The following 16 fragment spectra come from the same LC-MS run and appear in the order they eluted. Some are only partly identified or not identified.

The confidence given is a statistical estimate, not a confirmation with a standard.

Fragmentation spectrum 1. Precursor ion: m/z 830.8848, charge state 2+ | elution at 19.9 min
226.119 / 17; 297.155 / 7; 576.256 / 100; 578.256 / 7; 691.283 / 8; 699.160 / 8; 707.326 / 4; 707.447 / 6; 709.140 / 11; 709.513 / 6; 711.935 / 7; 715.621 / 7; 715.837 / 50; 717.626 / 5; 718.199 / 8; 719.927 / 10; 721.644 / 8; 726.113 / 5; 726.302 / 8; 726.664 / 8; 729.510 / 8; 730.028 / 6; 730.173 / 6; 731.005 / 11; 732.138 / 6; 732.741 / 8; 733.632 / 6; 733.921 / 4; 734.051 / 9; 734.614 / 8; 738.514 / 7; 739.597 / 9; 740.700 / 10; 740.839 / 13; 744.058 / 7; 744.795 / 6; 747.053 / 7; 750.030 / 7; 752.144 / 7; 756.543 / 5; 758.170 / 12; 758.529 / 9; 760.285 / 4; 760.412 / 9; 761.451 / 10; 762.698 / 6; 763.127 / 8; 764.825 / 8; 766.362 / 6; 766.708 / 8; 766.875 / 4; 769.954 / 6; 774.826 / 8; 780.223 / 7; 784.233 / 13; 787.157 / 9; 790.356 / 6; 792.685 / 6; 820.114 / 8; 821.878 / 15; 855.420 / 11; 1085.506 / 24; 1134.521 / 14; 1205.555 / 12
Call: ETPQASEKVDPGSC(cam)R
Assignment confidence: very strong, 99%
Alternatives: none found
Fragment matches:
internal-PQA: 297.155
y5: 576.256
y6: 691.283
y13-NH3^2: 707.326
y13^2: 715.837
y14^2: 766.362
y7: 790.356
parent-H2O^2: 821.878
b10: 1085.506
y10: 1134.521
y11: 1205.555

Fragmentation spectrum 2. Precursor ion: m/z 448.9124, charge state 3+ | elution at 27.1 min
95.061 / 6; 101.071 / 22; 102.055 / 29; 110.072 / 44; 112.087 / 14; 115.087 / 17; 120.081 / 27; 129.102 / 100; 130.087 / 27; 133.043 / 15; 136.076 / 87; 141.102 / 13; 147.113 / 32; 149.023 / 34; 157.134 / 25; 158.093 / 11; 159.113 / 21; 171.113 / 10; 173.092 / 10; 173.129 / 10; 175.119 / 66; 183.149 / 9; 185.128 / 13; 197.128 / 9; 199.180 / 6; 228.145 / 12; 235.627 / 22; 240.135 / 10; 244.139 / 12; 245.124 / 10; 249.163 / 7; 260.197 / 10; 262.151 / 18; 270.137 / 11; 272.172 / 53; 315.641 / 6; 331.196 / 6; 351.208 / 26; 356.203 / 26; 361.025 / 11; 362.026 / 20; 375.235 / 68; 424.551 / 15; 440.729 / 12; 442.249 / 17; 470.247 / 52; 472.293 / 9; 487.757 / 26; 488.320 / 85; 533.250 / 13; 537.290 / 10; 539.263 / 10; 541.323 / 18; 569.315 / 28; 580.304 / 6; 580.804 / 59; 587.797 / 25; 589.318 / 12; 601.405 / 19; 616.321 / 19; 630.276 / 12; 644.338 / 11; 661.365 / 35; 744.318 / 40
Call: RAQNC(cam)NILLSR
Assignment confidence: very strong, 99%
Alternatives: none found
Fragment matches:
Imm-Q: 101.071
Imm-R-NH3: 112.087
Imm-C(cam): 133.043
y1-NH3: 158.093
y1: 175.119
b2: 228.145
b4^2: 235.627
y2-H2O: 244.139
y2-NH3: 245.124
y2: 262.151
b5^2: 315.641
b3: 356.203
y3: 375.235
a4: 442.249
b4: 470.247
y4: 488.320
y5: 601.405
b5: 630.276
b6: 744.318

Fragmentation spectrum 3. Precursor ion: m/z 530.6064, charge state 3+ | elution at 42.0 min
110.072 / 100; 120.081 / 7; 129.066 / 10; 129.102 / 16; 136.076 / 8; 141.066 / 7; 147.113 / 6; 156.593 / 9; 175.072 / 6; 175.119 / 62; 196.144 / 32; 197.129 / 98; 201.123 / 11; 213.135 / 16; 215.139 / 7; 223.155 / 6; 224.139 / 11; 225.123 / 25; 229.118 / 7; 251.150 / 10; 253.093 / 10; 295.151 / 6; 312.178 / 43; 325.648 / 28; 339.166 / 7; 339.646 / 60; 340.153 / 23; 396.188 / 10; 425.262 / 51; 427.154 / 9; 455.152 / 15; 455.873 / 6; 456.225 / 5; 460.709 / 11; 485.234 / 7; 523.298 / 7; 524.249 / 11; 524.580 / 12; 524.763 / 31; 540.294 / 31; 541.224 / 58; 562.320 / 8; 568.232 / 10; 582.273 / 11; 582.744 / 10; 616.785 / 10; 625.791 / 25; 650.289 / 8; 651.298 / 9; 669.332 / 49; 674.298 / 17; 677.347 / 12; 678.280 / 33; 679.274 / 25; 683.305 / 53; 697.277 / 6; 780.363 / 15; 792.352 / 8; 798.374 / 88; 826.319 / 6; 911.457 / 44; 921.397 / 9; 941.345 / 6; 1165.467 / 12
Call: VEQQLSDLDTSVQK
Assignment confidence: strong, 90%
Alternatives: none found
Fragment matches:
y1-H2O: 129.102
y1: 147.113
a2: 201.123
b2: 229.118
b3-H2O: 339.166
b3-NH3: 340.153
b4: 485.234
y5: 562.320
y6: 677.347

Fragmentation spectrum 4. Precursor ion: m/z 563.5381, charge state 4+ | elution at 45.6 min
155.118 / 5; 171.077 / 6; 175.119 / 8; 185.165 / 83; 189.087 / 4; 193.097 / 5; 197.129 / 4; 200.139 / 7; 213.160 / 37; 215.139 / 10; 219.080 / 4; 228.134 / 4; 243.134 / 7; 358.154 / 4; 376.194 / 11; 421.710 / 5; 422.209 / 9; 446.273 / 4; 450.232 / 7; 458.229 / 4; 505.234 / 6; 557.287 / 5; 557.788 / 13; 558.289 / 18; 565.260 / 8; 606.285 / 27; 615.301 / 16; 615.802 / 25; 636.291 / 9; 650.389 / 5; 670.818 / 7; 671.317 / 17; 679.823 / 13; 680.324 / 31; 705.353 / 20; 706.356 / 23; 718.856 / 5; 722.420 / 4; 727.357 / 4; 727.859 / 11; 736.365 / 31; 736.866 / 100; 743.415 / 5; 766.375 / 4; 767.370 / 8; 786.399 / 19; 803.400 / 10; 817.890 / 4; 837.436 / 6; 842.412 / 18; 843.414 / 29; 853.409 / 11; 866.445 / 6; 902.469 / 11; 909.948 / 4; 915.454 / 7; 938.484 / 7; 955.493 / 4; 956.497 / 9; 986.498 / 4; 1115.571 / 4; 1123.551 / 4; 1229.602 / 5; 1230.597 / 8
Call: IVGYIAC(cam)THLHAPQEDSAIR
Assignment confidence: strong, 90%
Alternatives: none found
Fragment matches:
y1: 175.119
a2: 185.165
b2: 213.160
y4: 446.273
y8^2: 458.229
y14^2: 817.890
y15^2: 853.409
y16^2: 909.948
y8: 915.454
y9: 986.498
y10: 1123.551

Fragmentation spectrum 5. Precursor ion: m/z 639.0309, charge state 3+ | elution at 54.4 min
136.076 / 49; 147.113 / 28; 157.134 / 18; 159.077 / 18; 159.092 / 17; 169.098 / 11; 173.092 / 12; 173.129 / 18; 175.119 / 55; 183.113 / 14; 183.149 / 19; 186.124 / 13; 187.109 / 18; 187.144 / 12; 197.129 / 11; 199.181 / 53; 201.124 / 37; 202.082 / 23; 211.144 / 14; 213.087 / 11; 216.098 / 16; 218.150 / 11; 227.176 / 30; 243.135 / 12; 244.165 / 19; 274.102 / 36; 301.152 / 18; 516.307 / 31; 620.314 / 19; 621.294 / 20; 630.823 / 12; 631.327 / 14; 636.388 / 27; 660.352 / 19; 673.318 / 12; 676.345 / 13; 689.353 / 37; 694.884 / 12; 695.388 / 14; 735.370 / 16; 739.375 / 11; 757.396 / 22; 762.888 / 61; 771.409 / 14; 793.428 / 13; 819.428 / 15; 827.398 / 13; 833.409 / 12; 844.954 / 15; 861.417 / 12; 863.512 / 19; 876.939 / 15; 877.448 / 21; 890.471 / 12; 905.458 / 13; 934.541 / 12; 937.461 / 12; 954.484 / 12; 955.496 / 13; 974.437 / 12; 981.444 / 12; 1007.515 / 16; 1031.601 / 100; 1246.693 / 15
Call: LLSNVAASQPANISVFKR
Assignment confidence: strong, 90%
Alternatives: none found
Fragment matches:
y1: 175.119
a2: 199.181
b2: 227.176
internal-SNV: 301.152
y9^2: 516.307
y5: 636.388
y13^2: 694.884
y13^2 iso1: 695.388
y16^2: 844.954
y7: 863.512
y8: 934.541
y9: 1031.601
y11: 1246.693

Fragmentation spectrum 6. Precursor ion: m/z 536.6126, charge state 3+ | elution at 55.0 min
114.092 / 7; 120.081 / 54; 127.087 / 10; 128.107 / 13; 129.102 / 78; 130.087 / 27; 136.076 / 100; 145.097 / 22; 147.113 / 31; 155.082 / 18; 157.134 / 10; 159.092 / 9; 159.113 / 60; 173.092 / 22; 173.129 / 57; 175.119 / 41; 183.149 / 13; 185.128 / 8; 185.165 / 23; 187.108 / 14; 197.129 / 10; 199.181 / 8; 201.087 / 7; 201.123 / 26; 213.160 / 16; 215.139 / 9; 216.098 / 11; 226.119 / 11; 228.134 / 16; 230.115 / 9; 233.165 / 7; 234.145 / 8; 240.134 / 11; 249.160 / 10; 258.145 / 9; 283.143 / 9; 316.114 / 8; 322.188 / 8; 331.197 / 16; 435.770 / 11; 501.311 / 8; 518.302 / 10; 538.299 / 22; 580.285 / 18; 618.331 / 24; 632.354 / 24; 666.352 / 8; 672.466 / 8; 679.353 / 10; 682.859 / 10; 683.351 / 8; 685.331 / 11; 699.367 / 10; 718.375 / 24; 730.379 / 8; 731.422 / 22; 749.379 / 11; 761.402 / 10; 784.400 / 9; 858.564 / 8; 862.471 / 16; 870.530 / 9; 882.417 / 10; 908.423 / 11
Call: ATAEDFNKVMQVVR
Assignment confidence: very strong, 99%
Alternatives: none found
Fragment matches:
Imm-F: 120.081
a2: 145.097
b2-H2O: 155.082
b2: 173.092
y1: 175.119
b3-H2O: 226.119
internal-AED: 316.114
y4: 501.311
y10^2: 618.331
y5: 632.354
y11^2: 682.859
y12^2: 718.375
y6: 731.422

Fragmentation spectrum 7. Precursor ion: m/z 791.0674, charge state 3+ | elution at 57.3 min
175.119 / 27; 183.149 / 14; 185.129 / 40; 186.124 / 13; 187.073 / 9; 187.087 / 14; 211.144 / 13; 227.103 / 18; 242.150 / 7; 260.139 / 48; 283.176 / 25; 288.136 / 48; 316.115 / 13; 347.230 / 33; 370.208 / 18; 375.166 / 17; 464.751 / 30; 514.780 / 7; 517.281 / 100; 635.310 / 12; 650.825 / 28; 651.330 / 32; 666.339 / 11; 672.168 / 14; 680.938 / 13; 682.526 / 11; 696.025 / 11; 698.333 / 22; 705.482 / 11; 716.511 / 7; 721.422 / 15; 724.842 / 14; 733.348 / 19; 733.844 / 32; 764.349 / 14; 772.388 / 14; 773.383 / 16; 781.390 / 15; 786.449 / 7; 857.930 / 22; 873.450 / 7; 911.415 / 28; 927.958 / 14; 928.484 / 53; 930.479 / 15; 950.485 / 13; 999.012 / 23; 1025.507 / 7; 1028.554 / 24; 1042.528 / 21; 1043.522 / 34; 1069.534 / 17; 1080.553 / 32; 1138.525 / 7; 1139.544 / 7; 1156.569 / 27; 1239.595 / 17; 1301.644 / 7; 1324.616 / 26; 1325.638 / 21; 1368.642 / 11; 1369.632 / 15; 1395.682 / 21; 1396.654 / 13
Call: TWSPGKPFDQALDPAKDPC(cam)LK
Assignment confidence: strong, 90%
Alternatives: none found
Fragment matches:
a2: 260.139
internal-PGK: 283.176
b2: 288.136
internal-SPGK: 370.208
b3: 375.166
y8^2: 464.751
y4: 517.281
y15^2: 857.930
b17^2: 927.958
y8: 928.484
y17^2: 950.485
y18^2: 999.012
y9-H2O: 1025.507
y19^2: 1042.528
y9: 1043.522

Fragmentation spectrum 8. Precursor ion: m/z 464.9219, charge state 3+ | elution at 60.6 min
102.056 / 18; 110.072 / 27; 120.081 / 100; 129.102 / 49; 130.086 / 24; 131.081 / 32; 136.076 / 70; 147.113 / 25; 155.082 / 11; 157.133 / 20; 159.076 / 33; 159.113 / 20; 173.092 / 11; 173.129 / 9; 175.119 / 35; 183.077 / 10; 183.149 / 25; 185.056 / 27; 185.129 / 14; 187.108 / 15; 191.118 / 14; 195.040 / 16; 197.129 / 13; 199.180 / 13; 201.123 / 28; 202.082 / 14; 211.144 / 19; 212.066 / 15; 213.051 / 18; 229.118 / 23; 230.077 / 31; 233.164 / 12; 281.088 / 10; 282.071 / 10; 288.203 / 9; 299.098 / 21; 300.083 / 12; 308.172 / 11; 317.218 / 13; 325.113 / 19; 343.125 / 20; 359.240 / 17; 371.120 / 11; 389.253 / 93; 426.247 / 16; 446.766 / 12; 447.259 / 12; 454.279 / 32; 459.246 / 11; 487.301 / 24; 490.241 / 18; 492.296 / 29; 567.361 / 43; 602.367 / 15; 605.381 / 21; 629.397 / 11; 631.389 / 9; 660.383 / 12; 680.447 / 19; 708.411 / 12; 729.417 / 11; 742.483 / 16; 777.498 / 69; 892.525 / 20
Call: DNSALDPIIHGLK
Assignment confidence: very strong, 99%
Alternatives: none found
Fragment matches:
Imm-H: 110.072
y1-H2O: 129.102
y1-NH3: 130.086
y1: 147.113
y3^2: 159.113
a2: 202.082
b2-H2O: 212.066
b2-NH3: 213.051
b2: 230.077
b3-H2O: 299.098
b3-NH3: 300.083
internal-IHG: 308.172
y3: 317.218
b4-NH3: 371.120
y7^2: 389.253
y8^2: 446.766
y4: 454.279
parent-NH3^3: 459.246
y5: 567.361
internal-PIIHGL: 631.389
y6: 680.447
y7: 777.498
y8: 892.525

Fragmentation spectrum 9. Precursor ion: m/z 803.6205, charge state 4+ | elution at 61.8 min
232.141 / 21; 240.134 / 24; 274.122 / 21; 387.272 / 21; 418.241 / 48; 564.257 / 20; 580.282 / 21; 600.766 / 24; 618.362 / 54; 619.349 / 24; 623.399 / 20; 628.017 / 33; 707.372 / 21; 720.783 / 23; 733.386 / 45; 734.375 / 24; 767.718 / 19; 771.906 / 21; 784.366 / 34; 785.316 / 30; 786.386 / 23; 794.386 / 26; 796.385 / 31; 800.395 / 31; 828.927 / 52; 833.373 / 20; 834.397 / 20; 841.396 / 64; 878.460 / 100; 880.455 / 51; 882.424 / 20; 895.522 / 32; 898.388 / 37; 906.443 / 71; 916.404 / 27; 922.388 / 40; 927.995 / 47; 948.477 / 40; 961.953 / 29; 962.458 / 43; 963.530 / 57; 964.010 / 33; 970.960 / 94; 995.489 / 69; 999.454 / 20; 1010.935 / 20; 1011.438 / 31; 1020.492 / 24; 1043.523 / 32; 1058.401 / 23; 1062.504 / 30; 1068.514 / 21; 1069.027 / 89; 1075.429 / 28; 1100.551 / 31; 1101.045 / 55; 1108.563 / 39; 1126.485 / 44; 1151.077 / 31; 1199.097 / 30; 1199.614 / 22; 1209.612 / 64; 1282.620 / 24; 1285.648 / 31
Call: QKFC(cam)GM(ox)FC(cam)PVEGSSENKTIDFDSLSVGR
Assignment confidence: strong, 90%
Alternatives: none found
Fragment matches:
y2: 232.141
b2-NH3: 240.134
b4-NH3^2: 274.122
y4: 418.241
b4: 564.257
y6: 618.362
b12-NH3^2: 720.783
y7: 733.386
y8: 880.455
y17^2: 906.443
y18-H2O^2: 961.953
y18-NH3^2: 962.458
y18^2: 970.960
y9: 995.489
y19^2: 1020.492
b8-NH3: 1058.401
y20^2: 1069.027
b8: 1075.429
y10: 1108.563
y11: 1209.612

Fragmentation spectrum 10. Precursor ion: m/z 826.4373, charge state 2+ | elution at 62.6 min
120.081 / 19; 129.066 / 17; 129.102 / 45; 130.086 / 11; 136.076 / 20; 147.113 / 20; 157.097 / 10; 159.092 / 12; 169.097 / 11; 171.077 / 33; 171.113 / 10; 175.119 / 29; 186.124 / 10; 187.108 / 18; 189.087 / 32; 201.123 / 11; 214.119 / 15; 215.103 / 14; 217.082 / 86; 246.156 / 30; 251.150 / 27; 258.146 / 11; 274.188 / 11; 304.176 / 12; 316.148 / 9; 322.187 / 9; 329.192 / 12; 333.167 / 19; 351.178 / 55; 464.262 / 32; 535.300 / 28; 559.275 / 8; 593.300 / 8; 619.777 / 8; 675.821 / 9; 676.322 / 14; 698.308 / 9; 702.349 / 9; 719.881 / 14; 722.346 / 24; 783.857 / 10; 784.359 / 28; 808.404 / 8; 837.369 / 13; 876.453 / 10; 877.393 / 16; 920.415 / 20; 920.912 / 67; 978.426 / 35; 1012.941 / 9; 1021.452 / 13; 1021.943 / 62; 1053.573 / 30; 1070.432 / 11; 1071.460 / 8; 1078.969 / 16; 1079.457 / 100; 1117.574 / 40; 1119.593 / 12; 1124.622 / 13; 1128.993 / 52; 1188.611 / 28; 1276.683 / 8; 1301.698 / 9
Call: NVHLAPGWLM(ox)QLEK
Assignment confidence: strong, 90%
Alternatives: none found
Fragment matches:
y1-H2O: 129.102
y1-NH3: 130.086
y1: 147.113
Imm-W: 159.092
a2: 186.124
b2: 214.119
y2-H2O: 258.146
internal-HLA: 322.187
b3-H2O: 333.167
b3: 351.178
b4: 464.262
b5: 535.300
y12^2: 719.881
y9-CH4SO: 1053.573
y9: 1117.574
y10: 1188.611
y11: 1301.698

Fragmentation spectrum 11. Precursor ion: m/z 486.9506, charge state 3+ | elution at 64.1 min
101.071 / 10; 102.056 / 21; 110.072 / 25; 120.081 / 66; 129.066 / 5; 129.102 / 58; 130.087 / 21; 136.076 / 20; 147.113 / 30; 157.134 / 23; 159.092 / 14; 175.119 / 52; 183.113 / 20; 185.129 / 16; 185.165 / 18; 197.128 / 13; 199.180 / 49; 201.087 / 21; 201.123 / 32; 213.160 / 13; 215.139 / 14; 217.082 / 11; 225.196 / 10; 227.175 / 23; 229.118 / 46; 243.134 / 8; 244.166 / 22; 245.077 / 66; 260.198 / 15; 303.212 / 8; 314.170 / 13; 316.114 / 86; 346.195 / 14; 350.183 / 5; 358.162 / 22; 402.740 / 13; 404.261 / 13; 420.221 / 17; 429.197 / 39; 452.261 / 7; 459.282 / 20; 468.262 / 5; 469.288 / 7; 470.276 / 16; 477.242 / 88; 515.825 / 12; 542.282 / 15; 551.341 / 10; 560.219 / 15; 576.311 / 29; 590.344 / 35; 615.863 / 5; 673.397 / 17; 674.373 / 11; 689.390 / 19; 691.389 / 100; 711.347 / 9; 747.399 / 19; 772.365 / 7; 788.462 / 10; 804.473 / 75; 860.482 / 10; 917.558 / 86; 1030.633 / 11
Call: IDEAILITWTKR
Assignment confidence: very strong, 99%
Alternatives: none found
Fragment matches:
Imm-E: 102.056
Imm-W: 159.092
y1: 175.119
a2: 201.123
b2: 229.118
y2: 303.212
internal-EAI: 314.170
internal-DEA: 316.114
y5^2: 346.195
b3: 358.162
y6^2: 402.740
y3: 404.261
b4: 429.197
y7^2: 459.282
y8^2: 515.825
b5: 542.282
y9^2: 551.341
y4: 590.344
y10^2: 615.863
y5: 691.389
y6: 804.473
y7: 917.558
y8: 1030.633

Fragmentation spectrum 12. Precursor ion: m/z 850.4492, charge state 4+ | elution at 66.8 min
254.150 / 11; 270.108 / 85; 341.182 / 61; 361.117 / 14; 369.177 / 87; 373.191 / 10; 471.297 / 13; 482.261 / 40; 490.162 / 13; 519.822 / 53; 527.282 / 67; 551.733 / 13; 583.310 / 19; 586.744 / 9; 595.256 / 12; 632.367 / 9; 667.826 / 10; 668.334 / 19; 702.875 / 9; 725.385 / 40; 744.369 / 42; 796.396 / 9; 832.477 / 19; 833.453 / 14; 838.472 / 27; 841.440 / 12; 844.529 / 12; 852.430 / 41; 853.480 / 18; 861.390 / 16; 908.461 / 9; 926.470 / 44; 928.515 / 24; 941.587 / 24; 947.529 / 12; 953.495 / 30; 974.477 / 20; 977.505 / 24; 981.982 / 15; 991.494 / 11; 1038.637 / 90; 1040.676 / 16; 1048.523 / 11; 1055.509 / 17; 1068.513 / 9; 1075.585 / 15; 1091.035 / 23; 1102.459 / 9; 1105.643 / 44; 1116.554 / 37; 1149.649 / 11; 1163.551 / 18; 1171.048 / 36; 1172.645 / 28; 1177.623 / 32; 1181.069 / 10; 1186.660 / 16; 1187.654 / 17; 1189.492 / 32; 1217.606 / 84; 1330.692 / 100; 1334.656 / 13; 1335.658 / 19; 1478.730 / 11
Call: KPEEDSSSNQSPAATKGPGPLGPGAPPPLLFLNK
Assignment confidence: weak, 60%
Alternatives: something else (weak, 40%)
Fragment matches:
internal-PAAT: 341.182
y8^2: 471.297
y9^2: 519.822
b10^2: 551.733
b11-NH3^2: 586.744
b11^2: 595.256
y12^2: 632.367
y7: 844.529
b27^3: 852.430
y8: 941.587
y9: 1038.637
b22^2: 1068.513
b10: 1102.459
y23^2: 1105.643
y11-NH3: 1149.649
b25^2: 1181.069
b11: 1189.492

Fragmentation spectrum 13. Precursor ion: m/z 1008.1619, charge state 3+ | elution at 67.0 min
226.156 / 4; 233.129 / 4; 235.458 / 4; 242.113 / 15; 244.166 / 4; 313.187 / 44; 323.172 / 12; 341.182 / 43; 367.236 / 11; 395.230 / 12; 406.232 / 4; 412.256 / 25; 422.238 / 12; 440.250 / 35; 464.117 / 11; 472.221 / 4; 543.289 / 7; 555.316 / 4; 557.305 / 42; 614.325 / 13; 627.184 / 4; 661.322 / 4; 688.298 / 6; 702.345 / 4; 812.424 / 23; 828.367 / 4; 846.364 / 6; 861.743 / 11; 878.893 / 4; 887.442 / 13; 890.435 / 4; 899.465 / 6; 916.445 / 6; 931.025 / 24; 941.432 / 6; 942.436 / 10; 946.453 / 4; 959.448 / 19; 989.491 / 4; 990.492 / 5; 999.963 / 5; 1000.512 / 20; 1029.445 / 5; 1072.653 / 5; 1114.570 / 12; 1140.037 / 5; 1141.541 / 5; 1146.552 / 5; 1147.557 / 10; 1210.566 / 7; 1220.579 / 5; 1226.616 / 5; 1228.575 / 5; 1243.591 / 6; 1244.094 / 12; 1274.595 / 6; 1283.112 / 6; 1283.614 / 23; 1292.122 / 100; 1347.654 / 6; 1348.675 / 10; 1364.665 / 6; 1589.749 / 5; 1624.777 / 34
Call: SGPVVPPNYSEGTLPYSYNLC(cam)IAHTGTK
Assignment confidence: strong, 90%
Alternatives: none found
Fragment matches:
b3: 242.113
a4: 313.187
b4-H2O: 323.172
b4: 341.182
y4: 406.232
a5: 412.256
b5-H2O: 422.238
b5: 440.250
internal-PPNY: 472.221
y5: 543.289
y6: 614.325
internal-PPNYSE: 688.298
y8: 887.442
y10: 1114.570
y22^2: 1243.591
y22^2 iso1: 1244.094
y23-H2O^2: 1283.112
y23-NH3^2: 1283.614
y23^2: 1292.122
y12-NH3: 1347.654
y12: 1364.665
y14: 1624.777

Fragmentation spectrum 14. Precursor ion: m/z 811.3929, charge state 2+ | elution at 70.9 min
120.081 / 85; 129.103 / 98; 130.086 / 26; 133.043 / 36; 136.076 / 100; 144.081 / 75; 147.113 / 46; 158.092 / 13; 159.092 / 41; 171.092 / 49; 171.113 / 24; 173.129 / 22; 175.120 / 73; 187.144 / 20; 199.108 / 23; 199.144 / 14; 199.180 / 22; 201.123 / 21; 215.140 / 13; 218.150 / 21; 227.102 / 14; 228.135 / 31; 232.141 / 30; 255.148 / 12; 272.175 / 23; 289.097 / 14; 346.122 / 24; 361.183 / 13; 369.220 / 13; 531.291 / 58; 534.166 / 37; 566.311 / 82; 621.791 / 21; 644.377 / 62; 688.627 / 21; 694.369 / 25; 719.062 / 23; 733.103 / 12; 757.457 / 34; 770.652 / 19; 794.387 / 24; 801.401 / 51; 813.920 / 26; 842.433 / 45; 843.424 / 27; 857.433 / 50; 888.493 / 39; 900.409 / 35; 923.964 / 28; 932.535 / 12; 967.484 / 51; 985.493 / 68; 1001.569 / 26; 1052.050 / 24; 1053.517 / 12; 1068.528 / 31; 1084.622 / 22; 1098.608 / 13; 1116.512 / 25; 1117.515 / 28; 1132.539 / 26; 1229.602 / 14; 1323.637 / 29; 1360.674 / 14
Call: NAC(cam)QM(ox)LMILGLEGR
Assignment confidence: strong, 90%
Alternatives: none found
Fragment matches:
Imm-C(cam): 133.043
a2: 158.092
y1: 175.120
y2: 232.141
b3: 346.122
y3: 361.183
y5: 531.291
y6: 644.377
y7: 757.457
y8: 888.493
y9: 1001.569
y10-CH4SO: 1084.622

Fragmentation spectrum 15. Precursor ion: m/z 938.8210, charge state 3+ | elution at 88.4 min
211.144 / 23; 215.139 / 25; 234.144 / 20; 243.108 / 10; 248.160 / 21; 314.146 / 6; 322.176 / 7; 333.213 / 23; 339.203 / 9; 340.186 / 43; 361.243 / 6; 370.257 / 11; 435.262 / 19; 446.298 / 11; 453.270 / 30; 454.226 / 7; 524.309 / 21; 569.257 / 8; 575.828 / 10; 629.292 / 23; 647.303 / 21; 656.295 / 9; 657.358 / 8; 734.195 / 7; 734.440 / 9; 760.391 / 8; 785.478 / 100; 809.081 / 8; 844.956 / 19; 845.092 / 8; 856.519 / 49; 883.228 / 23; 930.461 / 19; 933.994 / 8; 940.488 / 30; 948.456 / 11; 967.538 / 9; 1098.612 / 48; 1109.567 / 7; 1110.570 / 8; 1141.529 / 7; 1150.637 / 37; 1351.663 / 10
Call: TLVDM(ox)ALTSPLQDDSINQAPLEIVSK
Assignment confidence: strong, 90%
Alternatives: none found
Fragment matches:
internal-PL: 211.144
b2: 215.139
y2: 234.144
internal-NQ: 243.108
internal-NQA: 314.146
internal-PLE-H2O: 322.176
y3: 333.213
internal-PLQ: 339.203
internal-PLE: 340.186
y4: 446.298
internal-PLEI: 453.270
internal-PLQD: 454.226
internal-PLQDD: 569.257
b6-H2O: 629.292
b6: 647.303
b7: 760.391
y7: 785.478
y8: 856.519
b9-H2O: 930.461
y17^2: 933.994
y9-NH3: 967.538
y10: 1098.612

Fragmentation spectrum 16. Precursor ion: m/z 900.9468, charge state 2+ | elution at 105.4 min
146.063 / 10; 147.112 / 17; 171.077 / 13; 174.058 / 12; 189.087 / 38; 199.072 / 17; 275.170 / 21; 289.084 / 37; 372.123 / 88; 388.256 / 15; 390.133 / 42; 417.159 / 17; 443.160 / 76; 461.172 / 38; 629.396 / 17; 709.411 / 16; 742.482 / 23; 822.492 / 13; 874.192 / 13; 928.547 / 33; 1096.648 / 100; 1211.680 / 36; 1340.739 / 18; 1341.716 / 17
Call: (ac)-MDTAEDPAWLQLLQK
Assignment confidence: very strong, 99%
Alternatives: none found
Fragment matches:
a1: 146.063
y1: 147.112
b1: 174.058
y2: 275.170
b2: 289.084
b3-H2O: 372.123
y3: 388.256
b3: 390.133
internal-DTAE: 417.159
b4-H2O: 443.160
b4: 461.172
y5: 629.396
y6: 742.482
y7: 928.547
y9: 1096.648
y10: 1211.680
y11: 1340.739

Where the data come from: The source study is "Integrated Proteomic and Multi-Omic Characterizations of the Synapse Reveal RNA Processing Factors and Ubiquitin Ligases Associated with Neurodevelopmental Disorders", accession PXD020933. Organisms in this study: Homo sapiens and Mus musculus. Experimental condition: strain: hiPSC-derived induced neurons; material: induced neurons; time: 3 weeks; extract: postsynaptic density fraction. The enzyme used for digestion was trypsin. Instrument and fragmentation method: Q Exactive, HCD.